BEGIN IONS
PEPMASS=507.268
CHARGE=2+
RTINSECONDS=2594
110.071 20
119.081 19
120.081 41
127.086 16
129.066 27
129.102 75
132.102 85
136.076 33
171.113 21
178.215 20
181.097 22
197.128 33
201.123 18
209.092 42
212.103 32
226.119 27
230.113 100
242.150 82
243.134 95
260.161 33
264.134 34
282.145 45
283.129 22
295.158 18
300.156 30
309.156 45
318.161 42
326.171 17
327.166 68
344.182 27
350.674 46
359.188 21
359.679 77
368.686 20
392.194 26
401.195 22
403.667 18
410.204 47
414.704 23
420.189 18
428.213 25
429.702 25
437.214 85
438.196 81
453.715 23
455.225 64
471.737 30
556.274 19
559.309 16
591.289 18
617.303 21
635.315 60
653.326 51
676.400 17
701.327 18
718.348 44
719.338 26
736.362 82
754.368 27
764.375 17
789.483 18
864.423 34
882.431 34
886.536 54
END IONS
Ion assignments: 132.102 (y1 +L), 260.161 (y2 +Q), 559.309 (y5 +PTT), 226.119 (b2 +QP), 327.166 (b3 +T), 455.225 (b4 +Q), 653.326 (b6 +PT), 754.368 (b7 +T), 882.431 (b8 +Q), 242.150 (y2-H2O), 243.134 (y2-NH3), 344.182 (y3-NH3), 209.092 (b2-NH3), 309.156 (b3-H2O), 437.214 (b4-H2O), 438.196 (b4-NH3), 635.315 (b6-H2O), 736.362 (b7-H2O), 864.423 (b8-H2O), 282.145 (int(PTT-H2O)), 300.156 (int(PTT)), 428.213 (int(TQPT))
Proposed peptide: QPTQPTTQL
Estimated confidence: 0.95
Alternative assignments: none
Modifications: none
Monoisotopic mass: 1012.5189 Da
Backbone bonds with an ion: 6 of 8
Taxon: Homo sapiens
Order not shown by the fragments: Q1-P2, P5-T6

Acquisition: The sample was taken from Homo sapiens. Experimental condition: extract: HLA-I bound peptides (immunoprecipitation). No protease was added before measurement. Fragmentation was carried out by HCD, with Orbitrap Fusion Lumos as the instrument.